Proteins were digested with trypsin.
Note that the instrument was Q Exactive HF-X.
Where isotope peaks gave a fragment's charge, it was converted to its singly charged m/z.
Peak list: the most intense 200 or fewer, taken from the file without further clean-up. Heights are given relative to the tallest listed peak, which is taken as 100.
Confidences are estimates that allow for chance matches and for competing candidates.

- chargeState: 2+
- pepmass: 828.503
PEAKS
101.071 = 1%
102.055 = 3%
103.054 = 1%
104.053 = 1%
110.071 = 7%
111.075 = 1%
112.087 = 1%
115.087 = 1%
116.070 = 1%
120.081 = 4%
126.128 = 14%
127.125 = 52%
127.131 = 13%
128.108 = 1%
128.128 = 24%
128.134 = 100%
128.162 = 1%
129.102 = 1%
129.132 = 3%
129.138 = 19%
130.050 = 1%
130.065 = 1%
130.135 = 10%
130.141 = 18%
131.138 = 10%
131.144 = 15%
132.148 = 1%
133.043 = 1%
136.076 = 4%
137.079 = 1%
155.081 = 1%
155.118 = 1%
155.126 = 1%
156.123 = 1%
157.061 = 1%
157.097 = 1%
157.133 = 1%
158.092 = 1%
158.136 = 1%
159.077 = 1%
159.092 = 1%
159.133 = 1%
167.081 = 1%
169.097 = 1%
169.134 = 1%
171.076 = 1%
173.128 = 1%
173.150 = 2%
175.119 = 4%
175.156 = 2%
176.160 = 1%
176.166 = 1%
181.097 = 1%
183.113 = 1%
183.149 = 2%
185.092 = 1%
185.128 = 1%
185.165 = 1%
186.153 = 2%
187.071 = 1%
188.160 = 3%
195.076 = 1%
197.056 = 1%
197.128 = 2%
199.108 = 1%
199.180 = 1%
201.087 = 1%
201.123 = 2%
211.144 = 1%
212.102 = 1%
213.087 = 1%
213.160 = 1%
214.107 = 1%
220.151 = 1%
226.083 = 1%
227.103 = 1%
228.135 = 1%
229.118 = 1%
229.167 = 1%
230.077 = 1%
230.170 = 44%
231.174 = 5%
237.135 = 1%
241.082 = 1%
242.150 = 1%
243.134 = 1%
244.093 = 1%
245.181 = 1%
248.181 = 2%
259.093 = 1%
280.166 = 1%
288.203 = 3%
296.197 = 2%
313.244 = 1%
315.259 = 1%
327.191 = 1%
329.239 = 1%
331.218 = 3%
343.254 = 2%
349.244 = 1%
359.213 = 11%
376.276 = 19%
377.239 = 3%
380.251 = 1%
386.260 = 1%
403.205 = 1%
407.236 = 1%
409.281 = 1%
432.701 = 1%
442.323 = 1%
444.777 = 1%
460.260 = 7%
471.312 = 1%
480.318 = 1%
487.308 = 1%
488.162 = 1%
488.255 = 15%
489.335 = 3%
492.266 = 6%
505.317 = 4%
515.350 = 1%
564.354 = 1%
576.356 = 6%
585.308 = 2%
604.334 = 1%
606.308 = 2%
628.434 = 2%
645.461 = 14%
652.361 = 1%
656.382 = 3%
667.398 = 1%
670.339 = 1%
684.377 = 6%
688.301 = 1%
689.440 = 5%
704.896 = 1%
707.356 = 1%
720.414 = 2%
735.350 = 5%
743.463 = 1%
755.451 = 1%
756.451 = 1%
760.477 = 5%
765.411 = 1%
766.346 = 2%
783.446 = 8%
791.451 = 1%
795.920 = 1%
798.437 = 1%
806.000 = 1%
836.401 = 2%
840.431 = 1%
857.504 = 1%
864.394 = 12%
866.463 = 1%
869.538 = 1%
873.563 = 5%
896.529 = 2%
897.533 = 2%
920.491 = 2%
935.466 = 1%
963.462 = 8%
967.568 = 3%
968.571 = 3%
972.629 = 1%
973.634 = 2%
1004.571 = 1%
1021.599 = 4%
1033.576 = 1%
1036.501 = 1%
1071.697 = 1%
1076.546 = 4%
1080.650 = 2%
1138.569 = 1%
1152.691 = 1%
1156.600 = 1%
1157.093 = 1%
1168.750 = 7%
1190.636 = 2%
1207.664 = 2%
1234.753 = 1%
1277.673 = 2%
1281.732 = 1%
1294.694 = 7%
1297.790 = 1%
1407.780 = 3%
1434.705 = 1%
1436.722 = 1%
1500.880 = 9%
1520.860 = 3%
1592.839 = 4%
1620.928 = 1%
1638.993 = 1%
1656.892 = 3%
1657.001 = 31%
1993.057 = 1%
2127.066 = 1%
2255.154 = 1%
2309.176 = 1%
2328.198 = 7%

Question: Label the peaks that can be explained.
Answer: 102.06 (Imm-E), 126.13 (reporter ion), 127.13 (reporter ion), 127.13 (reporter ion), 128.13 (reporter ion), 128.13 (reporter ion), 129.13 (reporter ion), 129.14 (reporter ion), 130.14 (reporter ion), 130.14 (reporter ion), 131.14 (reporter ion), 131.14 (reporter ion), 132.15 (reporter ion isotope), 230.17 (intact tag), 231.17 (intact tag isotope), 296.20 (int PVV), 331.22 (a_1), 359.21 (b_1), 376.28 (y_1), 409.28 (int PVVL), 460.26 (a_2), 480.32 (int PVVLA), 487.31 (y_2-H2O), 488.26 (b_2), 505.32 (y_2), 576.36 (y_3), 585.31 (b_3), 656.38 (a_4), 684.38 (b_4), 689.44 (y_4), 755.45 (a_5), 760.48 (y_5), 783.45 (b_5), 873.56 (y_6), 896.53 (b_6), 897.53 (b_6 isotope), 967.57 (b_7), 972.63 (y_7), 973.63 (y_7 isotope), 1071.70 (y_8), 1080.65 (b_8), 1168.75 (y_9), 1297.79 (y_10)

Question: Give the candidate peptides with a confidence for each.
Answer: [+229.1629]-EEPVVLALAEK[+229.1629] (confidence 99%)

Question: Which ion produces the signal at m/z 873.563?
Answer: Peak m/z 873.563 -> y_6: the last 6 residues (LALAEK), charge 1+.